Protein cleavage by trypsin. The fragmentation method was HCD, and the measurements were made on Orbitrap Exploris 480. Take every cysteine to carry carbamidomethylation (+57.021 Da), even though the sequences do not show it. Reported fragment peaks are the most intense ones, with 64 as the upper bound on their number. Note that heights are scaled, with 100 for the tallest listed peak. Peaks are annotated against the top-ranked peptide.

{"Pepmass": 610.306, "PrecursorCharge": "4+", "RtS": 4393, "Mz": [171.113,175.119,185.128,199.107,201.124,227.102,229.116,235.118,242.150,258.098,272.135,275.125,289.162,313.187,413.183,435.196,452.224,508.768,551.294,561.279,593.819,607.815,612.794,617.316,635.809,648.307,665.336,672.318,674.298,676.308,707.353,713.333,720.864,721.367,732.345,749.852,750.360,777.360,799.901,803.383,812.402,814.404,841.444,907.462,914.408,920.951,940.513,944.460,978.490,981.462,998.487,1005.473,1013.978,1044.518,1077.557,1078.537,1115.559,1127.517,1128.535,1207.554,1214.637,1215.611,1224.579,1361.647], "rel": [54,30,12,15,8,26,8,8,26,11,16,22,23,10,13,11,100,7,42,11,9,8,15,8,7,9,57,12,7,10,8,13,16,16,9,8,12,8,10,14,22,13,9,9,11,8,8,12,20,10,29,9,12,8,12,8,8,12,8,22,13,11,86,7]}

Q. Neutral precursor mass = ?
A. It is 2437.195 Da, since (m/z − 1.00728) × 4 gives that value.

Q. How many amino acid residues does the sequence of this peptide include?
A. The peptide is 20 residues long.

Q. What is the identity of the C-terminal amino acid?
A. R = arginine.

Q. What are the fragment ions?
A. y3 (452.224); y9 (1224.579); y5 (665.336); b2 (171.113); y4 (551.294); y1 (175.119); y7 (998.487); internal-LQ (242.150); internal-PE (227.102); y2 (289.162); y9-NH3 (1207.554); internal-HH (275.125); y6 (812.402); b13²⁺+i (721.367); y2-NH3 (272.135); b13²⁺ (720.864); internal-PE-CO (199.107); y9²⁺ (612.794); internal-PEW (413.183); b11 (1214.637); internal-AL (185.128); b16²⁺ (944.460); y16²⁺ (1013.978); y11²⁺+i (750.360); y8 (1127.517); y10-H2O²⁺ (672.318); y3-NH3 (435.196); internal-ALQ (313.187); y7-NH3 (981.462); y5-NH3 (648.307); y16-NH3²⁺ (1005.473); y11²⁺ (749.852); b9 (940.513); internal-HP (235.118); y14²⁺ (920.951); b11²⁺ (607.815); internal-PEWFN (674.298); y10 (1361.647)

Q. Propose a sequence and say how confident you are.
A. VALQADKVDHHPEWFNVYNR
ID confidence: 0.99